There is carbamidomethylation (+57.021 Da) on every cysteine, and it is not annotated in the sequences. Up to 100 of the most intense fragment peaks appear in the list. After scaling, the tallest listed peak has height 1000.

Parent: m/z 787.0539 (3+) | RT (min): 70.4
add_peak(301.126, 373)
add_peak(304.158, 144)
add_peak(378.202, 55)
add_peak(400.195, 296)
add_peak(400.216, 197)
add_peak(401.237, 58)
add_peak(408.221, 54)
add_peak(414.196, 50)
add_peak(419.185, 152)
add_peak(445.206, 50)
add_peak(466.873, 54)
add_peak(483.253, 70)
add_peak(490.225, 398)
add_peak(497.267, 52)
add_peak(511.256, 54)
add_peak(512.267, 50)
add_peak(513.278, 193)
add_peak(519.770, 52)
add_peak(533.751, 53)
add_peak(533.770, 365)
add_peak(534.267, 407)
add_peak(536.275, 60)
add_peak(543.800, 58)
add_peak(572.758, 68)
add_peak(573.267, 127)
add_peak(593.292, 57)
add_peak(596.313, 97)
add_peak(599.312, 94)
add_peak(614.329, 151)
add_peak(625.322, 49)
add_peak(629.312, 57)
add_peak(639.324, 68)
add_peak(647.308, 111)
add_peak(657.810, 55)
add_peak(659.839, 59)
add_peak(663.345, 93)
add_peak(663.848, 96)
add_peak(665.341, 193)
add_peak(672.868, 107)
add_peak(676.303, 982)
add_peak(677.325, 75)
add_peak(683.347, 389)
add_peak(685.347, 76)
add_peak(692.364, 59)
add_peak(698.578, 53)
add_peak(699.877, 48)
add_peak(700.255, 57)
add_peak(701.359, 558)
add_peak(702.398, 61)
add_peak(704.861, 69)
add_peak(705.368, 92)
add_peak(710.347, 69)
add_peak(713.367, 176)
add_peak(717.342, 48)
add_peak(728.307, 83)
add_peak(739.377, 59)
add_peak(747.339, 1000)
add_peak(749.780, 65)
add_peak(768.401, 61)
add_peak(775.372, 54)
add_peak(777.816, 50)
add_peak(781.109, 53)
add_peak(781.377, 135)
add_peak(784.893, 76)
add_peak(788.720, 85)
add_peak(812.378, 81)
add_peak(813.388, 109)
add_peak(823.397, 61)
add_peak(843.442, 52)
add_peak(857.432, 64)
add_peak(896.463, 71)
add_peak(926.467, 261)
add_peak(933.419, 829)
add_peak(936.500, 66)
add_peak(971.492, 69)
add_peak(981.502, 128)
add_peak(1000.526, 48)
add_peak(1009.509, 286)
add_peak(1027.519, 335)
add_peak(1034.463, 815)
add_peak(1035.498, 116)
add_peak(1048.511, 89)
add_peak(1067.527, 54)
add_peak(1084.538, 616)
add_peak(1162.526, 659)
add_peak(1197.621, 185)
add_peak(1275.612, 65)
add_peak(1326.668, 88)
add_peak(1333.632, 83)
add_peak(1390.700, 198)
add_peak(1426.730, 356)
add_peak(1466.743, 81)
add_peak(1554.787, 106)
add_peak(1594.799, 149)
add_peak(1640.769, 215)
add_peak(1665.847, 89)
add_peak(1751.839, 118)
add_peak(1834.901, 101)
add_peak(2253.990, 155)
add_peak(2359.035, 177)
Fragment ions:
  304.158 y2 +ER
  419.185 y3 +D
  490.225 y4 +A
  676.303 y5 +W
  747.339 y6 +A
  933.419 y7 +W
  1034.463 y8 +T
  1162.526 y9 +Q
  1275.612 y10 +L
  717.342 y12 2+ +TG
  781.377 y13 2+ +Q
  301.126 b2 +YH
  400.195 b3 +V
  513.278 b4 +I
  614.329 b5 +T
  701.359 b6 +S
  926.467 b8 +PQ
  1027.519 b9 +T
  1084.538 b10 +G
  1197.621 b11 +L
  599.312 b11 2+
  663.345 b12 2+ +Q
  1426.730 b13 +T
  572.758 y9-H2O 2+
  657.810 y11-H2O 2+
  1640.769 y14-H2O
  596.313 b5-H2O
  683.347 b6-H2O
  1009.509 b9-H2O
  1067.527 b10-NH3
  533.770 b10-H2O 2+
  534.267 b10-NH3 2+
  704.861 b13-H2O 2+
  1594.799 b14-H2O
  1665.847 b15-H2O
  400.216 internal-QTGL
  401.237 internal-VITS
  414.196 internal-TSPQ
  497.267 internal-PQTGL
  663.848 b12 2+ 13C
  705.368 b13-H2O 2+ 13C
Interpretation: YHVITSPQTGLQTWAWADER
Confidence: firm
Close rivals: -
Modified residues: none; Formula: C107H155N29O32; Theoretical neutral mass: 2358.1393 Da; Precursor error: +0.2 ppm; Intensity explained: 71%; Protein match: Si:ch211-288g17.4 (A0A8C1GA13); Measured neutral mass: 2358.140 Da; Order taken from the database: Y1-H2, E19-R20

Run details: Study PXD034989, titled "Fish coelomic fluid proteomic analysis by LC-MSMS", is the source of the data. Cleavage enzyme: trypsin. MS/MS acquired on timsTOF Pro.